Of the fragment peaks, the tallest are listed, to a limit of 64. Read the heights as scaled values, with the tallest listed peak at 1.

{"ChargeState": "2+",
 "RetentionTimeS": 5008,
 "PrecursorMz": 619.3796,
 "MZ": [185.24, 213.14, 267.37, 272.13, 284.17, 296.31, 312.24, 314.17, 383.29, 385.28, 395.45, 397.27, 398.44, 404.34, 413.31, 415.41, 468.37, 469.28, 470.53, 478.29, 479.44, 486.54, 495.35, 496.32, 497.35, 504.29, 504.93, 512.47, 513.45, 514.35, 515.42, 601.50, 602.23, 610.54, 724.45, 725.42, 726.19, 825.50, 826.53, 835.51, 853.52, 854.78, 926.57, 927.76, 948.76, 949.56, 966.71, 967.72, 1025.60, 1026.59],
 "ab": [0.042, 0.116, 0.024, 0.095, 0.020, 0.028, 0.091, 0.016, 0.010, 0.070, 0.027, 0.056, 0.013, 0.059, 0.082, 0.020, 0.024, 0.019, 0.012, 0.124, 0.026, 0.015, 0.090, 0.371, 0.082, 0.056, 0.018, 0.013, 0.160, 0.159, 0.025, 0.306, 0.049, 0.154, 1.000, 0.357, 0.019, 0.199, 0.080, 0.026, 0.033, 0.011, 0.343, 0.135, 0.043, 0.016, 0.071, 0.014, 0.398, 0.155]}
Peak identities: 185.24 a2, 213.14 b2, 272.13 y2, 284.17 a3, 312.24 b3, 404.34 y7-H2O(2+), 413.31 b4, 496.32 b5-H2O, 497.35 b5-H2O isotope, 504.29 y9-H2O(2+), 513.45 y9(2+), 514.35 b5, 515.42 b5 isotope, 610.54 prec-H2O(2+), 724.45 y6, 725.42 y6 isotope, 825.50 y7, 826.53 y7 isotope, 835.51 b8-H2O, 853.52 b8, 926.57 y8, 927.76 y8 isotope, 966.71 b9, 967.72 b9 isotope, 1025.60 y9, 1026.59 y9 isotope
ID: VIVTTPELLPR, probability 99%
Mods: none
Formula: C57H100N14O16
Calculated mass: 1236.7442 Da
Error: +0.4 ppm
Intensity explained: 80%
Backbone bonds with an ion: 6 of 10
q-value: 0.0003
Protein: acetate--CoA ligase (HNR31_000583, A0A7W0BWT8)
Location: 149-159
Precursor neutral mass: 1236.745 Da

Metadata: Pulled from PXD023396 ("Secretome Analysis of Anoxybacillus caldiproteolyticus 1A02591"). The sample derives from Thermaerobacillus caldiproteolyticus. The digesting enzyme was trypsin. Instrument: LTQ Orbitrap Elite, CID. MS2 resolution: low (0.5 m/z tolerance).